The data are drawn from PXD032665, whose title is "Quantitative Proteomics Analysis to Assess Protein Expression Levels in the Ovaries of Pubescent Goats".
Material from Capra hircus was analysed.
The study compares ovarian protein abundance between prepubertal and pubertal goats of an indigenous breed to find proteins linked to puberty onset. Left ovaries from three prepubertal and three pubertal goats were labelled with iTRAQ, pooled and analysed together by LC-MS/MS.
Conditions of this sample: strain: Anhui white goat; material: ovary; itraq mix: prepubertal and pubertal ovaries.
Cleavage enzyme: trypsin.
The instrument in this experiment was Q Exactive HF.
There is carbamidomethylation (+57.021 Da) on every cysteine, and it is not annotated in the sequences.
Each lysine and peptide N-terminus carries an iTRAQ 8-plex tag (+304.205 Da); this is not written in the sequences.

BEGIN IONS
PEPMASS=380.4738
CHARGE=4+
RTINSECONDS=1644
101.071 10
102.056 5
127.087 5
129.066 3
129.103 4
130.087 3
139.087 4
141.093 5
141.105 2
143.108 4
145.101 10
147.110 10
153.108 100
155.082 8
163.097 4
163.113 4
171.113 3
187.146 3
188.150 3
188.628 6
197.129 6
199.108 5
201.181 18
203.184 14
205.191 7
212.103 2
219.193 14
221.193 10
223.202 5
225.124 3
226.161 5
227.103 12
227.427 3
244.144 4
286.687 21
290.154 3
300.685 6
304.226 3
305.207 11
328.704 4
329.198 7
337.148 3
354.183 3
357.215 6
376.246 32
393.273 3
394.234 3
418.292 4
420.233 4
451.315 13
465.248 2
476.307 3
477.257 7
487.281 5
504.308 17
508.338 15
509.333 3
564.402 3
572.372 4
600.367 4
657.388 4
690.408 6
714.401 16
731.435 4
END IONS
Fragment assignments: none
Proposed peptide: none found
Observed mass: 1517.866 Da